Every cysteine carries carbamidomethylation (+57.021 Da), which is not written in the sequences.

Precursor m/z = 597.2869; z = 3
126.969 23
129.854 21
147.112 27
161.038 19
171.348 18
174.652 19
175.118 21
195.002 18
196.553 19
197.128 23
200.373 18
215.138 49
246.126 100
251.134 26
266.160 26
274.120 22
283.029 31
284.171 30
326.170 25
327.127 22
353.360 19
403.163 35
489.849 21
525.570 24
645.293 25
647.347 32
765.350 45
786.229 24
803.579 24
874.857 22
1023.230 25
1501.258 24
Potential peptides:
- CIELEPDNATTYVHK - probable
Modified residues: only the fixed ones; Molecular formula: C77H120N20O27S; Theoretical neutral mass: 1788.8352 Da; Precursor error: +2.0 ppm; Cleavages seen: 6 of 14; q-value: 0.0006; Residues the ladder does not order: C1-I2, L4-E5, P6-T10, T11-V13
Interpreted peaks:
147.11 y1
284.17 y2
647.35 y5
274.12 b2
403.16 b3
645.29 b5
266.16 y2-H2O
246.13 a2
327.13 internal PDN

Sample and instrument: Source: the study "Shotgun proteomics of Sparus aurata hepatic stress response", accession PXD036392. The sample was taken from Sparus aurata. Sample details: material: liver; trial: net handling; time: 45 days. Digestion protease: trypsin. Instrument used: Q Exactive.